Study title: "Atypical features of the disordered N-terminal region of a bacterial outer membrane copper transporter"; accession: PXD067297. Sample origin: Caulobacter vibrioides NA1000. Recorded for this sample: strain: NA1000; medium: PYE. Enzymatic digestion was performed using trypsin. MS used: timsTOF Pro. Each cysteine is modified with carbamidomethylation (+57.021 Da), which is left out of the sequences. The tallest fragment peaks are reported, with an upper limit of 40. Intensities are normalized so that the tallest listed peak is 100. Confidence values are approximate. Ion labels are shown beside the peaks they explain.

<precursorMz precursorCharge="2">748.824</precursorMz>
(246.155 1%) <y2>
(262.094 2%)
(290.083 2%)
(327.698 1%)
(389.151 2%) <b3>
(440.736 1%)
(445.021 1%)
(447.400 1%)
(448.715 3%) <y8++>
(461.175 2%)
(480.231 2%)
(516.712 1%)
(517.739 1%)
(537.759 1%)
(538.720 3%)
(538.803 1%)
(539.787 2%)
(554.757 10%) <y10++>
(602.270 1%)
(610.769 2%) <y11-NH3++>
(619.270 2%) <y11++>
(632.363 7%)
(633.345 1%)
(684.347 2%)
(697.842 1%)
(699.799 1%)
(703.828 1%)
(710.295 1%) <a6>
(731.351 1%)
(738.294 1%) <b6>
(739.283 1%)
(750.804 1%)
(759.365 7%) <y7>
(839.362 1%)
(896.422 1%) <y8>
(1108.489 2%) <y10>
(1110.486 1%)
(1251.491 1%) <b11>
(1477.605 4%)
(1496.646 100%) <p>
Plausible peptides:
#1 VCEPDHPDAETAR, probability 90%
Mods: only the fixed ones; Calculated mass: 1495.6362 Da; Intensity explained: 73%; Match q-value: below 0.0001; Species: Caulobacter vibrioides